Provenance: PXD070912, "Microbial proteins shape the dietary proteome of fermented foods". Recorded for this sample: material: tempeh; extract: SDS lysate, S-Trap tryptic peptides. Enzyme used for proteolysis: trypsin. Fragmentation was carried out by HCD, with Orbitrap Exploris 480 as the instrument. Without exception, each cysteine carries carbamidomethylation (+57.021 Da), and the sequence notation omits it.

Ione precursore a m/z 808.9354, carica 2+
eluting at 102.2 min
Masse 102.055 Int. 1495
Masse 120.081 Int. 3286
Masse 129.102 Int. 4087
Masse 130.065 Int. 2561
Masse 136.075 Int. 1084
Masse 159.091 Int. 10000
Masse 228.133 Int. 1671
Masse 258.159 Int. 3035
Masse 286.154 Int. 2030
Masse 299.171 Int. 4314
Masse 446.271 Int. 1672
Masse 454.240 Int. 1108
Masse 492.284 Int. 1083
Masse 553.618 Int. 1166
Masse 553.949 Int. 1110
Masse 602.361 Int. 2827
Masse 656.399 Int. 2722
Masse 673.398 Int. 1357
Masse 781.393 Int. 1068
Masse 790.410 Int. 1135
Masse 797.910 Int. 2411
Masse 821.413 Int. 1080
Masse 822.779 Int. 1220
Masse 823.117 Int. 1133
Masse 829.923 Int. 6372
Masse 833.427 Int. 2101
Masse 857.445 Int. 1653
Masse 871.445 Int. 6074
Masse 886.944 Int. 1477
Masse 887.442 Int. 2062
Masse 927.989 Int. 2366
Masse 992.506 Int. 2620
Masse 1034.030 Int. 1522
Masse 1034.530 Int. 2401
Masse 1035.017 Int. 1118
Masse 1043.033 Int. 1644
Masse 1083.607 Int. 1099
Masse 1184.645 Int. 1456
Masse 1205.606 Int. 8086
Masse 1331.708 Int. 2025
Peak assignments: 656.399 (y6), 1083.607 (y10), 1184.645 (y11), 1331.708 (y12), 286.154 (b2), 129.102 (y1-18), 258.159 (a2), 120.081 (immonium F), 159.091 (immonium W)
Ranked matches: {"WVFTDQALPADLIK": "75%", "anything else": "25%"}